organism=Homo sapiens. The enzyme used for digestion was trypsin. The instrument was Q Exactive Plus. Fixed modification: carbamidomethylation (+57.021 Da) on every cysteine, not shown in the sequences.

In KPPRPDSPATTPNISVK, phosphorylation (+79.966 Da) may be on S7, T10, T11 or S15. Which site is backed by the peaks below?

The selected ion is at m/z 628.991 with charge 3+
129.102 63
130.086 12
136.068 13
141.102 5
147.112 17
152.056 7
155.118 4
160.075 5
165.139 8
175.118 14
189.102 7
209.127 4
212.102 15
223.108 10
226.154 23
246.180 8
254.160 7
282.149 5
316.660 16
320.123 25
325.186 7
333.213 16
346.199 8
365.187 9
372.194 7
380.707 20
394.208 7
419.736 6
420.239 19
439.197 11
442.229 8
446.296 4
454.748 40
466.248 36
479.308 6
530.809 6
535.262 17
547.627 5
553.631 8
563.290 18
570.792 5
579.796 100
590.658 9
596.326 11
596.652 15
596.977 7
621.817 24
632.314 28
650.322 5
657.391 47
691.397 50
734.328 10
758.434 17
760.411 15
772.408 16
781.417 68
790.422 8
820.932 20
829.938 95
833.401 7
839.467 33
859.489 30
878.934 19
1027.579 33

The observation of y8 at 859.489 and y10 at 1027.579 is consistent with S7 and inconsistent with T10. Evidence: y7 at 758.434, y8 at 859.489 and y10 at 1027.579. Fits S7. Does not fit T11. Modification at S7 explains y6 at 657.391, y8 at 859.489 and y10 at 1027.579; modification at S15 does not. The answer is S7, corresponding to KPPRPDS(+79.97)PATTPNISVK.

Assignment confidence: almost certain, 99%
Ion assignments: 147.112 [y1]; 246.180 [y2]; 333.213 [y3]; 446.296 [y4]; 657.391 [y6]; 758.434 [y7]; 859.489 [y8]; 1027.579 [y10]; 878.934 [y16^2]; 226.154 [b2]; 479.308 [b4]; 691.397 [b6]; 346.199 [b6^2]; 129.102 [y1-18]; 130.086 [y1-17]; 781.417 [y15-98^2]; 829.938 [y16-98^2]; 209.127 [b2-17]; 760.411 [b7-98]; 380.707 [b7-98^2]; 820.932 [b16-98^2]; 596.326 [parent-98^3]; 212.102 [internal PN]; 254.160 [internal PR]; 325.186 [internal PNI]; 563.290 [internal PPRPD]